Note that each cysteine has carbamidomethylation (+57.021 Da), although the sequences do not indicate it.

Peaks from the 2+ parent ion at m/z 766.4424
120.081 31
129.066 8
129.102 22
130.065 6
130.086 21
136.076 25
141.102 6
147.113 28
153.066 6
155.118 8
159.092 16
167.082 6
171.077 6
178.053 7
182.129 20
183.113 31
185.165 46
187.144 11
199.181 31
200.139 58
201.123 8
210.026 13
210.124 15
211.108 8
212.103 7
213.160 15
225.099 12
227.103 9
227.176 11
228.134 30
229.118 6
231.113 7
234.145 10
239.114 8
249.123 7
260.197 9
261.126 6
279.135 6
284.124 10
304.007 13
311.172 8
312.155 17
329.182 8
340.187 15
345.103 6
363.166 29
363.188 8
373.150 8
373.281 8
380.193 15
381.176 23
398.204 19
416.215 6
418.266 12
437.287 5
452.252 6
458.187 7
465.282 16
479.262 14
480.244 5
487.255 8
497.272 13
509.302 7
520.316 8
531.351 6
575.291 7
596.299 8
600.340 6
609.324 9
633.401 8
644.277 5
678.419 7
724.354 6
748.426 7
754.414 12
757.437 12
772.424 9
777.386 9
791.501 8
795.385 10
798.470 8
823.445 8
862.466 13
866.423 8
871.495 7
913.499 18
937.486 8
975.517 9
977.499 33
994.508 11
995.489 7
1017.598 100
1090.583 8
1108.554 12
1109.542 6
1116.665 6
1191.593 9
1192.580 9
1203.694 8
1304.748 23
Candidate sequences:
  QVTSVPELFLTAVK [high, 99%]
Elemental formula: C71H118N16O21; Error: +2.9 ppm; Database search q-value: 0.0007; Taxon: Homo sapiens; Measured neutral mass: 1530.870 Da; Termini: one end was not made by the enzyme; Order not shown by the fragments: Q1-V2, P6-E7, T11-V13
Fragment annotation: y1 = 147.113 | y4 = 418.266 | y5 = 531.351 | y6 = 678.419 | y7 = 791.501 | y9 = 1017.598 | y9 2+ = 509.302 | y10 = 1116.665 | y11 = 1203.694 | y12 = 1304.748 | b2 = 228.134 | b3 = 329.182 | b4 = 416.215 | y1-H2O = 129.102 | y1-NH3 = 130.086 | b2-H2O = 210.124 | b2-NH3 = 211.108 | b3-H2O = 311.172 | b3-NH3 = 312.155 | b4-H2O = 398.204 | b5-H2O = 497.272 | b7-NH3 = 724.354 | a2 = 200.139 | precursor-H2O 2+ = 757.437 | int PEL = 340.187 | int PELF = 487.255 | int PELFL = 600.340 | F immonium = 120.081

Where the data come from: Sample organism: Homo sapiens. Experimental condition: material: oocyte (single cell); time: germinal vesicle stage; treatment: none (immature). The peptides come from proteins digested with trypsin. Instrument: Q Exactive HF, HCD.